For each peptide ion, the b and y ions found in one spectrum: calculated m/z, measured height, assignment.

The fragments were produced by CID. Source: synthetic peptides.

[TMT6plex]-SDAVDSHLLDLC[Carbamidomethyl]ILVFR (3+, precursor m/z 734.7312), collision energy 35
* 471.2299 -> 100 "b7^2",
* 717.3616 -> 82 "b5",
* 527.7720 -> 74 "b8^2",
* 641.8275 -> 71 "b10^2",
* 1148.6497 -> 66 "y9",
* 1035.5656 -> 57 "y8",
* 584.3140 -> 39 "b9^2",
* 891.4689 -> 39 "b14^2",
* 920.5386 -> 35 "y7",
* 804.3937 -> 32 "b6",
* 807.4545 -> 31 "y6",
* 941.4526 -> 27 "b7",
* 1261.7336 -> 25 "y10",
* 778.3848 -> 23 "b12^2",
* 1014.5373 -> 21 "b16^2",
* 421.2558 -> 19 "y3",
* 743.4160 -> 19 "y12^2",
* 647.4239 -> 18 "y5",
* 534.3398 -> 17 "y4",
* 698.3695 -> 17 "b11^2",
* 699.9000 -> 16 "y11^2",
* 834.9269 -> 14 "b13^2",
* 322.1874 -> 10 "y2",
* 602.3347 -> 8 "b4",
* 432.2292 -> 7 "b2",
* 503.2663 -> 7 "b3",
* 885.9822 -> 5 "y15^2",
* 800.9294 -> 4 "y13^2",
* 850.4636 -> 4 "y14^2",
* 1167.6207 -> 3 "b9",
* 404.2309 -> 2 "y6^2",
* 574.8284 -> 2 "y9^2",
* 631.3705 -> 2 "y10^2",
* 317.2022 -> 1 "b1",
* 943.4957 -> 1 "y16^2",
* 1054.5366 -> 1 "b8"

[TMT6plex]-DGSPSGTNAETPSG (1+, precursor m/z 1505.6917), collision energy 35
* 1246.5750 -> 100 "b11",
* 1145.5272 -> 85 "b10",
* 1016.4846 -> 29 "b9",
* 945.4475 -> 25 "b8",
* 1017.4484 -> 16 "y11",
* 1430.6597 -> 12 "b13",
* 831.4046 -> 9 "b7",
* 673.3354 -> 8 "b5",
* 489.2506 -> 6 "b3",
* 730.3569 -> 5 "b6",
* 1161.5018 -> 5 "y13",
* 1343.6277 -> 3 "b12"

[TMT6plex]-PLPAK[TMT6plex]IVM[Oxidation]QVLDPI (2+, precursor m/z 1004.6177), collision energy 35
* 890.5440 -> 100 "b12^2",
* 776.4885 -> 12 "b10^2",
* 833.0305 -> 12 "b11^2",
* 726.9543 -> 6 "b9^2",
* 939.0704 -> 2 "b13^2",
* 589.4073 -> 1 "b7^2"

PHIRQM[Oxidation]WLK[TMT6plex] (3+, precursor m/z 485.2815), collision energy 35
* 610.3628 -> 100 "y7^2",
* 235.1190 -> 24 "b2",
* 376.2757 -> 20 "y1",
* 678.8922 -> 19 "y8^2",
* 539.7844 -> 14 "b8^2",
* 553.8207 -> 14 "y6^2",
* 489.3598 -> 8 "y2",
* 390.2027 -> 5 "b6^2",
* 675.4391 -> 5 "y3",
* 475.7702 -> 3 "y5^2",
* 348.2030 -> 2 "b3",
* 504.3041 -> 2 "b4"

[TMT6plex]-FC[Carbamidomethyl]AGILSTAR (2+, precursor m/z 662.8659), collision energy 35
* 778.4119 -> 100 "b5",
* 948.4931 -> 83 "y9",
* 891.4960 -> 67 "b6",
* 377.2386 -> 33 "b1",
* 537.2693 -> 33 "b2",
* 608.3064 -> 33 "b3",
* 717.4254 -> 33 "y7",
* 788.4625 -> 33 "y8",
* 665.3278 -> 17 "b4",
* 978.5280 -> 17 "b7",
* 1150.6128 -> 17 "b9"

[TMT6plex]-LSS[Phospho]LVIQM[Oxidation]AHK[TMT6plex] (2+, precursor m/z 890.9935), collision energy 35
* 859.4658 -> 100 "y5",
* 703.3593 -> 13 "b10^2",
* 376.2757 -> 7 "y1",
* 972.5498 -> 6 "y6",
* 1184.7023 -> 5 "y8",
* 922.5212 -> 4 "b6",
* 513.3347 -> 3 "y2",
* 584.3718 -> 3 "y3",
* 731.4072 -> 3 "y4",
* 1050.5798 -> 3 "b7",
* 1405.7112 -> 3 "b10",
* 343.2543 -> 2 "b1",
* 430.2863 -> 2 "b2",
* 1071.6182 -> 2 "y7",
* 1197.6152 -> 1 "b8",
* 1268.6523 -> 1 "b9"

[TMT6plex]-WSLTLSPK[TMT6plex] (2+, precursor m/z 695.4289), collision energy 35
* 473.3285 -> 100 "y2",
* 917.5294 -> 70 "b6",
* 974.6083 -> 53 "y7",
* 774.4922 -> 51 "y5",
* 673.4446 -> 50 "y4",
* 560.3605 -> 46 "y3",
* 830.4974 -> 45 "b5",
* 717.4133 -> 42 "b4",
* 616.3656 -> 38 "b3",
* 503.2816 -> 31 "b2",
* 376.2757 -> 27 "y1",
* 416.2495 -> 27 "b1",
* 887.5764 -> 26 "y6",
* 387.7498 -> 1 "y5^2",
* 1014.5822 -> 1 "b7"

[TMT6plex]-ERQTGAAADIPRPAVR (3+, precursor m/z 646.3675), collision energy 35
* 404.7612 -> 100 "y7^2",
* 1129.5800 -> 30 "b9",
* 881.9917 -> 22 "b15^2",
* 565.2936 -> 14 "b9^2",
* 621.8356 -> 12 "b10^2",
* 442.2773 -> 7 "y4",
* 348.2192 -> 5 "y6^2",
* 695.4311 -> 5 "y6",
* 748.4125 -> 4 "b12^2",
* 711.8942 -> 3 "y14^2",
* 359.2128 -> 2 "b1",
* 472.2616 -> 2 "b7^2",
* 507.7801 -> 2 "b8^2",
* 515.3139 -> 2 "b2",
* 597.3411 -> 2 "y12^2",
* 598.3784 -> 2 "y5",
* 789.9448 -> 2 "y15^2",
* 808.5152 -> 2 "y7",
* 832.4575 -> 2 "b14^2",
* 872.4788 -> 2 "b6",
* 462.2747 -> 1 "y8^2",
* 568.8304 -> 1 "y11^2",
* 744.4202 -> 1 "b4",
* 1242.6639 -> 1 "b10"

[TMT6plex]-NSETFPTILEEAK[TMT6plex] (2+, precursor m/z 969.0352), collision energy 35
* 1129.6666 -> 100 "y8",
* 808.4039 -> 57 "b5",
* 661.3354 -> 31 "b4",
* 818.4821 -> 29 "y5",
* 560.2878 -> 27 "b3",
* 1276.7350 -> 24 "y9",
* 1377.7827 -> 24 "y10",
* 447.3128 -> 20 "y2",
* 576.3555 -> 20 "y3",
* 705.3980 -> 16 "y4",
* 1119.5884 -> 15 "b8",
* 1490.7576 -> 15 "b11",
* 1361.7150 -> 14 "b10",
* 1232.6724 -> 12 "b9",
* 376.2757 -> 11 "y1",
* 1006.5043 -> 9 "b7",
* 1561.7947 -> 9 "b12",
* 1593.8573 -> 9 "y12",
* 344.2131 -> 7 "b1",
* 931.5662 -> 7 "y6",
* 431.2452 -> 6 "b2",
* 1032.6139 -> 6 "y7",
* 1506.8253 -> 6 "y11",
* 905.4566 -> 3 "b6"

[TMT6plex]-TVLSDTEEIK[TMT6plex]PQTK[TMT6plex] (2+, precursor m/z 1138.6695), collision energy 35
* 702.4348 -> 100 "y4",
* 1059.6926 -> 71 "y5",
* 1574.9042 -> 64 "b10",
* 745.4293 -> 49 "b5",
* 766.4584 -> 35 "y9^2",
* 1531.9095 -> 34 "y9",
* 1104.5623 -> 30 "b8",
* 1217.6462 -> 29 "b9",
* 975.5196 -> 18 "b7",
* 1172.7767 -> 15 "y6",
* 1301.8193 -> 15 "y7",
* 543.3704 -> 14 "b3",
* 430.2863 -> 12 "b2",
* 787.9557 -> 12 "b10^2",
* 1733.9685 -> 11 "y11",
* 630.4024 -> 9 "b4",
* 973.5641 -> 9 "y13^2",
* 376.2757 -> 8 "y1",
* 477.3234 -> 8 "y2",
* 924.0300 -> 7 "y12^2",
* 1430.8619 -> 6 "y8",
* 1847.0526 -> 6 "y12",
* 651.4133 -> 5 "y7^2",
* 846.4770 -> 5 "b6",
* 900.5114 -> 5 "b12^2",
* 1646.9365 -> 5 "y10",
* 823.9719 -> 4 "y10^2",
* 951.0352 -> 4 "b13^2",
* 1800.0155 -> 4 "b12",
* 331.2179 -> 3 "b1",
* 867.4879 -> 3 "y11^2",
* 605.3820 -> 2 "y3",
* 1901.0632 -> 2 "b13",
* 1946.1210 -> 2 "y13",
* 715.9346 -> 1 "y8^2"

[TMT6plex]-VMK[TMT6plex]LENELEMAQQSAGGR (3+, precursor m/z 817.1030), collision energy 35
* 1147.5525 -> 100 "y11",
* 772.9415 -> 87 "b9^2",
* 651.8782 -> 62 "b7^2",
* 708.4203 -> 52 "b8^2",
* 774.3853 -> 43 "y8",
* 530.3354 -> 36 "b5^2",
* 838.4618 -> 34 "b10^2",
* 587.3569 -> 33 "b6^2",
* 873.9803 -> 33 "b11^2",
* 1034.4684 -> 32 "y10",
* 905.4258 -> 31 "y9",
* 1061.0352 -> 23 "y17^2",
* 1138.0950 -> 23 "b17^2",
* 703.3482 -> 20 "y7",
* 760.3439 -> 16 "y14^2",
* 938.0096 -> 12 "b12^2",
* 1002.0389 -> 12 "b13^2",
* 1390.6379 -> 12 "y13",
* 409.2721 -> 11 "b3^2",
* 575.2896 -> 10 "y6",
* 930.6211 -> 10 "b4",
* 995.5149 -> 10 "y16^2",
* 1081.0735 -> 10 "b15^2",
* 329.2386 -> 9 "b1",
* 447.2310 -> 9 "y5",
* 465.8142 -> 8 "b4^2",
* 695.8226 -> 8 "y13^2",
* 1045.5549 -> 8 "b14^2",
* 1059.6637 -> 8 "b5",
* 1109.5842 -> 7 "b16^2",
* 1519.6805 -> 7 "y14",
* 1276.5950 -> 5 "y12",
* 460.2791 -> 4 "b2",
* 638.8011 -> 4 "y12^2",
* 289.1619 -> 3 "y3",
* 360.1990 -> 3 "y4",
* 517.7378 -> 3 "y10^2",
* 574.2798 -> 3 "y11^2",
* 1173.7065 -> 2 "b6",
* 1302.7491 -> 2 "b7",
* 1415.8333 -> 2 "b8",
* 1544.8759 -> 2 "b9",
* 1632.7646 -> 2 "y15",
* 387.6963 -> 1 "y8^2"

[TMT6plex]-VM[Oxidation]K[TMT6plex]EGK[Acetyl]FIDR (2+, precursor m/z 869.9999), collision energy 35
* 782.9441 -> 100 "b9^2",
* 1564.8810 -> 79 "b9",
* 777.4254 -> 72 "y6",
* 962.5745 -> 33 "b4",
* 550.2984 -> 12 "y4",
* 705.8843 -> 11 "y9^2",
* 906.4680 -> 10 "y7",
* 329.2386 -> 7 "b1",
* 833.5319 -> 7 "b3",
* 1263.7258 -> 7 "y8",
* 1410.7612 -> 7 "y9",
* 632.3666 -> 6 "y8^2",
* 668.8886 -> 6 "b7^2",
* 1189.7015 -> 5 "b6",
* 290.1459 -> 3 "y2",
* 403.2299 -> 3 "y3",
* 595.3544 -> 3 "b6^2",
* 720.4039 -> 3 "y5",
* 725.4306 -> 3 "b8^2",
* 1449.8540 -> 3 "b8",
* 476.2740 -> 2 "b2",
* 1019.5959 -> 2 "b5",
* 1336.7699 -> 2 "b7"